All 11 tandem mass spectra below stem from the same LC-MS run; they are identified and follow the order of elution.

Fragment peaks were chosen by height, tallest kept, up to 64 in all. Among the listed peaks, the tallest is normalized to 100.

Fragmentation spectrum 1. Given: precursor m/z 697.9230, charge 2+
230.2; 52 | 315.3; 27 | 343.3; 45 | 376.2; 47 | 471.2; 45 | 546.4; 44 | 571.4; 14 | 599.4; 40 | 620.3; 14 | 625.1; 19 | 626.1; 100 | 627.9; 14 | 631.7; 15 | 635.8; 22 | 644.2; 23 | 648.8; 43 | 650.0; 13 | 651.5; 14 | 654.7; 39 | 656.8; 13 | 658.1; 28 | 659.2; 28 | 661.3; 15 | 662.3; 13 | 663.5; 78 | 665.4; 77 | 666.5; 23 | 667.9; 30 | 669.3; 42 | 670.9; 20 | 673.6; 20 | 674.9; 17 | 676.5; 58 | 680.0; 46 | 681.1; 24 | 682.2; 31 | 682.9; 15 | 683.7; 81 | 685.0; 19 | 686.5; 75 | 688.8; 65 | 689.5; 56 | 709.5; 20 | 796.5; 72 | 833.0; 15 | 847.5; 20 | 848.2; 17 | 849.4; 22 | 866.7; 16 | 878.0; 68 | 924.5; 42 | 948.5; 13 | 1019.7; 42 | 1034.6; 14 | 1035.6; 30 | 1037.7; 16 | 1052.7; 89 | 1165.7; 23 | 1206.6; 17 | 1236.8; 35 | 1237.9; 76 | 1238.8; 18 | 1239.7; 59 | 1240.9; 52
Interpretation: (tmt)-IQQSYK(ac)K(tmt)
Conf.: confident
Other contenders: -
Molecular formula: C58[13C]8H109N13[15N]2O17; Organism: Homo sapiens; Neutral mass: 1393.831 Da; Order not fixed by the main ion series: none
Ions assigned: 315.3 = a1 | 343.3 = b1 | 376.2 = y1 | 471.2 = b2 | 546.4 = y2 | 571.4 = a3 | 599.4 = b3 | 686.5 = b4 | 688.8 = parent-H2O^2 | 709.5 = y3 | 796.5 = y4 | 849.4 = b5 | 924.5 = y5 | 1019.7 = b6 | 1034.6 = y6-H2O | 1052.7 = y6

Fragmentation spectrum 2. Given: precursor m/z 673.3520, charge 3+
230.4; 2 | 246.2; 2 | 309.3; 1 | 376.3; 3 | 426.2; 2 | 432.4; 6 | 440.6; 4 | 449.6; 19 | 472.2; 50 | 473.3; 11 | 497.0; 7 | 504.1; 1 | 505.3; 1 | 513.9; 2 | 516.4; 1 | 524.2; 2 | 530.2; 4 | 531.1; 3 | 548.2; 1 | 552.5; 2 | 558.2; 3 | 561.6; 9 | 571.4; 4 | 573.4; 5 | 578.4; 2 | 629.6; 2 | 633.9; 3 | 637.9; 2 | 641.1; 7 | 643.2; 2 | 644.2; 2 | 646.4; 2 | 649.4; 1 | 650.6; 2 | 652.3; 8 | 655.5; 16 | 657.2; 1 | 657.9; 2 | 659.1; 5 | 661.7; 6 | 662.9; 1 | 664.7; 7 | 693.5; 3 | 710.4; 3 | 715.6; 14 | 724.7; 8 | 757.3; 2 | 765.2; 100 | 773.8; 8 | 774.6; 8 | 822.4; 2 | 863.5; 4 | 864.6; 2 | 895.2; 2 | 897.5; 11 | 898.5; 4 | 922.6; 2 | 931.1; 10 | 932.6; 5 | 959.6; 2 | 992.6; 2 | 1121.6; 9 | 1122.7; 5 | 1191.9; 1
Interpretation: (tmt)-GASTFK(ac)EEPQTVPEAR
Conf.: confident
Other contenders: -
Molecular formula: C85[13C]4H141N22[15N]O30; Organism: Homo sapiens; Neutral mass: 2017.034 Da; Order not fixed by the main ion series: G1-F5, P9-T11, P13-E14
Ions assigned: 246.2 = y2 | 432.4 = b6^2 | 449.6 = y8^2 | 472.2 = y4 | 473.3 = y4 iso1 | 497.0 = b7^2 | 513.9 = y9^2 | 561.6 = b8^2 | 571.4 = y5 | 693.5 = b5 | 715.6 = b11-H2O^2 | 765.2 = b12-H2O^2 | 773.8 = b12^2 | 863.5 = b6 | 864.6 = b6 iso1 | 897.5 = y8 | 898.5 = y8 iso1 | 922.6 = b15^2 | 992.6 = b7 | 1121.6 = b8 | 1122.7 = b8 iso1

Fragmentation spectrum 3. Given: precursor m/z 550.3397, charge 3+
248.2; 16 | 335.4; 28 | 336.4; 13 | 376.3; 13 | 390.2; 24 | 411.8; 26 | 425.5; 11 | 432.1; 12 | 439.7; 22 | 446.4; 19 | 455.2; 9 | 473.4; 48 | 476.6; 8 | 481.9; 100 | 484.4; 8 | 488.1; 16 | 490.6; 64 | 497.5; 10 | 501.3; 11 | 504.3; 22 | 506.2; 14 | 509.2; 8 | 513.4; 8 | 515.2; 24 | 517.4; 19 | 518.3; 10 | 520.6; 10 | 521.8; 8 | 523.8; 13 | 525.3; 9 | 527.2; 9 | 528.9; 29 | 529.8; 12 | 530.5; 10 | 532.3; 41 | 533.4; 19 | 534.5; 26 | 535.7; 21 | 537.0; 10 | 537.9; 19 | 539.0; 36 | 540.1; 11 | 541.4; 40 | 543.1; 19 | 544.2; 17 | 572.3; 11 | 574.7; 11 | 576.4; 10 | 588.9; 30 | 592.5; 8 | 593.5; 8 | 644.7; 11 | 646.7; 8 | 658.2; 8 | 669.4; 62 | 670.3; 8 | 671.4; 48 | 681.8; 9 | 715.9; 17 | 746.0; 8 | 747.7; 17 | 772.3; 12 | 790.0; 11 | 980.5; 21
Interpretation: (tmt)-PEPVK(ac)SAPVPK(tmt)
Conf.: confident
Other contenders: -
Molecular formula: C71[13C]8H131N15[15N]2O20; Organism: Homo sapiens; Neutral mass: 1647.997 Da; Order not fixed by the main ion series: P1-K5, S6-A7
Ions assigned: 335.4 = y4^2 | 376.3 = y1 | 411.8 = b5^2 | 446.4 = b6-H2O^2 | 455.2 = b6^2 or y2-H2O | 473.4 = y2 | 481.9 = b7-H2O^2 | 490.6 = b7^2 or y7-H2O^2 | 525.3 = a3 | 572.3 = y3 | 588.9 = b9^2 | 669.4 = y4 | 670.3 = y4 iso1 | 980.5 = b7

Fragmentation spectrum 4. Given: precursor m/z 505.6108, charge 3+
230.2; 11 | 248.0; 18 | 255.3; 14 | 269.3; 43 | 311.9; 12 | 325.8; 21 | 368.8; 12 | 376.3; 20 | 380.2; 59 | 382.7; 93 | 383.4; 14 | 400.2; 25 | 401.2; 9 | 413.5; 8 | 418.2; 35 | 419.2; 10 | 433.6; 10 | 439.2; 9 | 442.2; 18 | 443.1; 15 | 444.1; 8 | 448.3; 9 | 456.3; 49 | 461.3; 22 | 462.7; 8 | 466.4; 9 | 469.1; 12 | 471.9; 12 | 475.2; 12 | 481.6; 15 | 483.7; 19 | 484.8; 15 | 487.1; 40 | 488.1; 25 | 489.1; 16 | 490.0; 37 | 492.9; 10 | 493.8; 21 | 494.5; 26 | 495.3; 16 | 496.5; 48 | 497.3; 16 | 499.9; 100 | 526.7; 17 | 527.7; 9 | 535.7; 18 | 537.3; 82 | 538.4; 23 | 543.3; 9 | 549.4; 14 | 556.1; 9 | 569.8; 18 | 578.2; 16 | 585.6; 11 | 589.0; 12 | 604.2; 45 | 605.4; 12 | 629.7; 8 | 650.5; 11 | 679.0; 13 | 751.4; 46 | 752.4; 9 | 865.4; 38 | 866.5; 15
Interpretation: (tmt)-VAHLNFWGWR
Conf.: probable
Other contenders: -
Molecular formula: C71[13C]4H104N19[15N]O14; Organism: Homo sapiens; Neutral mass: 1513.811 Da; Order not fixed by the main ion series: V1-H3, G8-R10
Ions assigned: 269.3 = b3^2 | 325.8 = b4^2 | 376.3 = y5^2 | 382.7 = b5^2 | 400.2 = b2 or y3-H2O | 418.2 = y3 | 419.2 = y3 iso1 | 456.3 = b6^2 | 490.0 = y7^2 | 499.9 = parent-H2O^3 | 537.3 = b3 | 538.4 = b3 iso1 | 549.4 = b7^2 | 604.2 = y4 | 605.4 = y4 iso1 | 650.5 = b4 | 751.4 = y5 | 752.4 = y5 iso1 | 865.4 = y6 | 866.5 = y6 iso1

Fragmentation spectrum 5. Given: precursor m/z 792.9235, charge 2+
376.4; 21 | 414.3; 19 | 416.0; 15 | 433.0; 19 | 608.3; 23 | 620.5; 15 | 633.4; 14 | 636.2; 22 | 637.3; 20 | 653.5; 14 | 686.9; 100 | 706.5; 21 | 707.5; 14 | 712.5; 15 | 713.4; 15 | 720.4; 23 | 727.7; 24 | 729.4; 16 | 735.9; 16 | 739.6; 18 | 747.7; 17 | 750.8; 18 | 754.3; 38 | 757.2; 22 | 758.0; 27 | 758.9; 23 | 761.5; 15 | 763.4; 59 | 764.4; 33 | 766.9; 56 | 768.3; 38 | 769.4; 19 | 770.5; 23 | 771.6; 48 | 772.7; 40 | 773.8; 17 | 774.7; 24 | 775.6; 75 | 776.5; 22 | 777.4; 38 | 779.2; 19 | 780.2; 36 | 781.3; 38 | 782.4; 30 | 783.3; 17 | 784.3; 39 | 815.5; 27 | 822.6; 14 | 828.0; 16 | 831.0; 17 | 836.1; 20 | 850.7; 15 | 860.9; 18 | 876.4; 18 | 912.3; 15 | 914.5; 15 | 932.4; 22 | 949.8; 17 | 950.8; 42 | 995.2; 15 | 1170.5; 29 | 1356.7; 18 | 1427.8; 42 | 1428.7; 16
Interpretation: (tmt)-WGYWGSWGK(tmt)
Conf.: probable
Other contenders: -
Molecular formula: C73[13C]8H107N15[15N]2O16; Organism: Homo sapiens; Neutral mass: 1583.832 Da; Order not fixed by the main ion series: W1-Y3, S6-G8
Ions assigned: 376.4 = y1 | 608.3 = a3 | 636.2 = b3 | 706.5 = y4 | 763.4 = y5 | 764.4 = y5 iso1 | 784.3 = parent-H2O^2

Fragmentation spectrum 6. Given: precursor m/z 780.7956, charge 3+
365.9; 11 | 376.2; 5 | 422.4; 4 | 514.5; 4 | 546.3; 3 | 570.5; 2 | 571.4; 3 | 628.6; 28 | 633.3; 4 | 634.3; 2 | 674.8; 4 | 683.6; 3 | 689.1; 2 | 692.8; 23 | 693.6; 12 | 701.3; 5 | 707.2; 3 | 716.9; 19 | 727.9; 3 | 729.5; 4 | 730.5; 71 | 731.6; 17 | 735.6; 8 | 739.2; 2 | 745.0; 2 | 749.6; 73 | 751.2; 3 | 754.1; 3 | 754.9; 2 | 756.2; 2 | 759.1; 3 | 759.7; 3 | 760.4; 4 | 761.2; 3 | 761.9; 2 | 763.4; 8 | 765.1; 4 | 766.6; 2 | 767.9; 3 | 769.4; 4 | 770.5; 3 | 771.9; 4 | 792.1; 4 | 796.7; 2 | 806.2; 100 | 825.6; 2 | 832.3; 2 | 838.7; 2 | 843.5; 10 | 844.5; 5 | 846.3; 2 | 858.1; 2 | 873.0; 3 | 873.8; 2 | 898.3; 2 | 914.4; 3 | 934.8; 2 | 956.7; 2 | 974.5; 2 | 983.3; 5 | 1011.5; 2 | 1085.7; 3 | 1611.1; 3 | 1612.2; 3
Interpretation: (tmt)-RC(cam)ATPVIIDEILPSK(ac)K(tmt)
Conf.: confident
Other contenders: -
Molecular formula: C99[13C]8H184N24[15N]2O29S; Organism: Homo sapiens; Neutral mass: 2339.365 Da; Order not fixed by the main ion series: R1-P5, I8-D9, S14-K15
Ions assigned: 365.9 = y4^2 | 376.2 = y1 | 422.4 = y5^2 | 514.5 = b7^2 | 628.6 = b9^2 | 633.3 = y3 | 634.3 = y3 iso1 | 692.8 = b10^2 | 701.3 = b4-NH3 | 730.5 = y4 | 731.6 = y4 iso1 | 749.6 = b11^2 | 763.4 = y11^2 | 806.2 = b12^2 | 843.5 = y5 | 844.5 = y5 iso1 | 914.4 = b6 | 956.7 = y6 | 983.3 = b15^2 | 1085.7 = y7

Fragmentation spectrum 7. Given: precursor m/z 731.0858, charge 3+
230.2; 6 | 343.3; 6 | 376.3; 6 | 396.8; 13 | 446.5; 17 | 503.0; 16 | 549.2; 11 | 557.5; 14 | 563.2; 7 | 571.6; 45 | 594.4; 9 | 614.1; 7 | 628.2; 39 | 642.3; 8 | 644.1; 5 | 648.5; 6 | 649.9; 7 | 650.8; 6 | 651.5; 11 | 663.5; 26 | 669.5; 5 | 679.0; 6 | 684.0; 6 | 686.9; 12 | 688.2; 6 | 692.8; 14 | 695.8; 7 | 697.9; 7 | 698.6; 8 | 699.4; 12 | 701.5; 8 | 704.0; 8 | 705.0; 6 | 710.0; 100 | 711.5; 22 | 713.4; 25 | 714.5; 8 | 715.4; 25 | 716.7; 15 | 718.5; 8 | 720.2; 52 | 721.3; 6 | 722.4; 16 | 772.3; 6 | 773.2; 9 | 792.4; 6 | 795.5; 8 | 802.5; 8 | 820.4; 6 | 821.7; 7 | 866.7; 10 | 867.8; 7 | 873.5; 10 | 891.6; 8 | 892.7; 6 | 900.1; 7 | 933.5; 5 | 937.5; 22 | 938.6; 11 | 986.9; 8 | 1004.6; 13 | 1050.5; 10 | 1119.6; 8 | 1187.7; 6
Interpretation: (tmt)-VQPTHVIHLAAM(ox)VGGLFR
Conf.: confident
Other contenders: -
Molecular formula: C97[13C]4H164N27[15N]O24S; Organism: Homo sapiens; Neutral mass: 2190.236 Da; Order not fixed by the main ion series: V1-H5, G14-R18
Ions assigned: 396.8 = b5^2 or y11^3 | 446.5 = b6^2 | 503.0 = b7^2 | 549.2 = y5 | 571.6 = b8^2 | 594.4 = y11^2 | 628.2 = b9^2 | 648.5 = y6 | 663.5 = b10^2 | 792.4 = b5 | 795.5 = y7 | 866.7 = y8 | 867.8 = y8 iso1 | 873.5 = b6-H2O | 891.6 = b6 | 892.7 = b6 iso1 | 937.5 = y9 | 938.6 = y9 iso1 | 1004.6 = b7 | 1050.5 = y10 | 1187.7 = y11

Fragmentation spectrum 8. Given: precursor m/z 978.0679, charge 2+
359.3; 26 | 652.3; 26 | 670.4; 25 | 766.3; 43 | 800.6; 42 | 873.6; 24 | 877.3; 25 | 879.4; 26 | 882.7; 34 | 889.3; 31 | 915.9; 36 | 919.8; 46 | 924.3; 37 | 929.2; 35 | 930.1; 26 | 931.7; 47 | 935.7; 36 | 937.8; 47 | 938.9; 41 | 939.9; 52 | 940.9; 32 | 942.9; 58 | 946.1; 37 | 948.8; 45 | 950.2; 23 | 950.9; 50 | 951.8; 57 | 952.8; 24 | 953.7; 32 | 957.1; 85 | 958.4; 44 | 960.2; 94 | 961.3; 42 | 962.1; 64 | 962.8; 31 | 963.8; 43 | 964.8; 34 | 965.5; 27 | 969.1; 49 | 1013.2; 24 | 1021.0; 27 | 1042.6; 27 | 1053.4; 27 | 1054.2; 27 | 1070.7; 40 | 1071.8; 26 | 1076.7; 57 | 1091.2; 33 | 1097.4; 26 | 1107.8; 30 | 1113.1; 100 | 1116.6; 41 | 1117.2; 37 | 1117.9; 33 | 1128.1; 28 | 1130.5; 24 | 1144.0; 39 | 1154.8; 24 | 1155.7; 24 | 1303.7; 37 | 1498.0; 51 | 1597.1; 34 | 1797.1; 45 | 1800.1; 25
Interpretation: (tmt)-EVGHNIYILALQLSR
Conf.: confident
Other contenders: -
Molecular formula: C86[13C]4H148N23[15N]O24; Organism: Homo sapiens; Neutral mass: 1954.121 Da; Order not fixed by the main ion series: G3-H4, L9-R15
Ions assigned: 359.3 = b1 | 652.3 = b4 | 670.4 = y6-NH3 or b10^2 | 766.3 = b5 | 800.6 = y7 | 879.4 = b6 | 969.1 = parent-H2O^2 | 1042.6 = b7 | 1076.7 = y9 | 1155.7 = b8 | 1303.7 = y11 | 1498.0 = y13 | 1597.1 = y14

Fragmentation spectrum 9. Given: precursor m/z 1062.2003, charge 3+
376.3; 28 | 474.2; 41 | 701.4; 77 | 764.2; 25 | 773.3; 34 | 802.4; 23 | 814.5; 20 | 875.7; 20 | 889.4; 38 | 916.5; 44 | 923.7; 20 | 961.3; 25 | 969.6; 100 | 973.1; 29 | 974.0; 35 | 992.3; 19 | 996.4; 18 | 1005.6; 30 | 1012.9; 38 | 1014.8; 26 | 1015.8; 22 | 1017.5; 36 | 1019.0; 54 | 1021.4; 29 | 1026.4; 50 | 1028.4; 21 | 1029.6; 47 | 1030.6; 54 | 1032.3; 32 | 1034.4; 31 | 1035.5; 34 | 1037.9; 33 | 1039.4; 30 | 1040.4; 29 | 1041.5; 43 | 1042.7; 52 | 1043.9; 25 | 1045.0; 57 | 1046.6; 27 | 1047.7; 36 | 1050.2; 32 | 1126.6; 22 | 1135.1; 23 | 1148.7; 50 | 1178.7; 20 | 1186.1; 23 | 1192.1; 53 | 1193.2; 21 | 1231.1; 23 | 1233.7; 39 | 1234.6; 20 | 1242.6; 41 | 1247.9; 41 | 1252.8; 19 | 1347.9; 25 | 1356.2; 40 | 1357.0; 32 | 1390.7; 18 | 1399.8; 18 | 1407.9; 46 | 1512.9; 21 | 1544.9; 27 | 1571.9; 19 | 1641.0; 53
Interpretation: (tmt)-EDGPSVFGSFFLQHC(cam)VTMNTPVEK(tmt)
Conf.: confident
Other contenders: -
Molecular formula: C137[13C]8H220N32[15N]2O42S2; Organism: Homo sapiens; Neutral mass: 3183.579 Da; Order not fixed by the main ion series: E1-D2, G3-V6, F7-F10, P21-E23
Ions assigned: 376.3 = y1 | 474.2 = b2 | 701.4 = y4 | 773.3 = y11^2 | 802.4 = y5 | 814.5 = b6 | 889.4 = b14^2 | 916.5 = y6 | 969.6 = b15^2 | 1019.0 = b16^2 | 1047.7 = y7 | 1135.1 = b18^2 | 1148.7 = y8 | 1186.1 = y18^2 | 1192.1 = b19^2 | 1242.6 = b20^2 | 1247.9 = y9 | 1252.8 = b10 | 1356.2 = y22^2 | 1390.7 = y10-NH3 | 1399.8 = b11 | 1407.9 = y10 | 1512.9 = b12 | 1544.9 = y11 | 1641.0 = b13

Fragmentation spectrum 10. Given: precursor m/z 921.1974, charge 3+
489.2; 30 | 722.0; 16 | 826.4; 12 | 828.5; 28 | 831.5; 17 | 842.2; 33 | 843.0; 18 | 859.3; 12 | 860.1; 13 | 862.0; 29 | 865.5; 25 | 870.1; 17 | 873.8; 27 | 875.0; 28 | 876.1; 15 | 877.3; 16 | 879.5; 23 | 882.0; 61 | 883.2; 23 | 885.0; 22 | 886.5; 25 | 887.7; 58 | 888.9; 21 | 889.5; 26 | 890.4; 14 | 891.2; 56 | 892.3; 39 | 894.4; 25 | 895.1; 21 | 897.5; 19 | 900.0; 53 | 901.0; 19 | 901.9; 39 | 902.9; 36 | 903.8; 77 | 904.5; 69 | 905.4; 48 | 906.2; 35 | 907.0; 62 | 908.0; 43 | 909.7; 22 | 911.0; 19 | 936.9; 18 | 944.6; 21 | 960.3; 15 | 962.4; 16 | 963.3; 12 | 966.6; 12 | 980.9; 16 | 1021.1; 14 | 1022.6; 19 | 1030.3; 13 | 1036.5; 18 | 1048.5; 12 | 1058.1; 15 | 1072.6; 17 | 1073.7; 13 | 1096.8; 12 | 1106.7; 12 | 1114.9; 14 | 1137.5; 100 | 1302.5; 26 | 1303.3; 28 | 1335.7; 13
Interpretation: (ac)-TSFRLALIQLQISSIK(tmt)SDNVTR
Conf.: probable
Other contenders: -
Molecular formula: C119[13C]4H210N33[15N]O37; Organism: Homo sapiens; Neutral mass: 2760.570 Da; Order not fixed by the main ion series: S2-R4, L10-I12, S13-I15, K16-D18, N19-R22
Ions assigned: 489.2 = y4 | 831.5 = b7 | 873.8 = y21^3 | 909.7 = y14^2 | 944.6 = b8 | 1022.6 = y16^2 | 1048.5 = y7 | 1058.1 = y17^2 | 1072.6 = b9 | 1073.7 = b9 iso1 | 1114.9 = y18^2 | 1137.5 = b18^2 | 1335.7 = y10

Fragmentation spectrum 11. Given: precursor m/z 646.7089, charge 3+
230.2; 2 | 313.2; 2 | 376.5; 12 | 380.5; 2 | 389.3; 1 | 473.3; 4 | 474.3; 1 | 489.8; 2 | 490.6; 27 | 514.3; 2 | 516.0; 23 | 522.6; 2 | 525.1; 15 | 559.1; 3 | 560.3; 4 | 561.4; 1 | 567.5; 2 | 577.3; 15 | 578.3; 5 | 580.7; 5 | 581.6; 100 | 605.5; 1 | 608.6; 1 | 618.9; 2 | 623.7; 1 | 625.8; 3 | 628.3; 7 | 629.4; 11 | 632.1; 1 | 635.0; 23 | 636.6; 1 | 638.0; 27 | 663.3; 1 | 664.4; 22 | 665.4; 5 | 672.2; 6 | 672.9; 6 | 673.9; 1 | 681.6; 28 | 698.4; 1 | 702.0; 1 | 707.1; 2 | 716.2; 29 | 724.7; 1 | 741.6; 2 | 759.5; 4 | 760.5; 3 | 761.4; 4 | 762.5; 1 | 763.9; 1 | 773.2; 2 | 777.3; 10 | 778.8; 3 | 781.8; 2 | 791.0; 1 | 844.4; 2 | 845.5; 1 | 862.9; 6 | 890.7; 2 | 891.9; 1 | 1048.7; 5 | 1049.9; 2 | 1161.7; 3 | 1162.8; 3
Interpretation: (tmt)-FEAALTWILSSNK(tmt)
Conf.: confident
Other contenders: -
Molecular formula: C85[13C]8H146N18[15N]2O24; Organism: Homo sapiens; Neutral mass: 1937.105 Da; Order not fixed by the main ion series: F1-L5, T6-W7
Ions assigned: 376.5 = y1 | 473.3 = y2-NH3 | 474.3 = y2-NH3 iso1 | 490.6 = y2 | 516.0 = b7-H2O^2 | 525.1 = b7^2 | 577.3 = y3 or b3 | 581.6 = b8^2 | 638.0 = b9^2 | 664.4 = y4 | 665.4 = y4 iso1 | 681.6 = y10^2 or b10^2 | 759.5 = y5-H2O | 761.4 = b5 | 762.5 = b5 iso1 | 777.3 = y5 | 844.4 = b6-H2O | 845.5 = b6-H2O iso1 | 890.7 = y6 | 1048.7 = b7 | 1049.9 = b7 iso1 | 1161.7 = b8

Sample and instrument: Species of origin: Homo sapiens. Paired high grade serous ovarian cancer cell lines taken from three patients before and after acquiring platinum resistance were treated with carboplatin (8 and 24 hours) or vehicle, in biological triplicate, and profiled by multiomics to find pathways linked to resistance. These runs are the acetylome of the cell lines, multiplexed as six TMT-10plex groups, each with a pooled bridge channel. The sample: material: cells; health: high grade serous ovarian cancer; extract: acetyl-lysine peptide enrichment (acetylome); multiplexed conditions: cell line pairs (platinum-sensitive and resistant), carboplatin 8 h, 24 h or vehicle, plus bridge channel. Digestion: trypsin. MS instrument: Orbitrap Fusion | fragmentation: CID. Fragment m/z values are accurate only to about 0.5.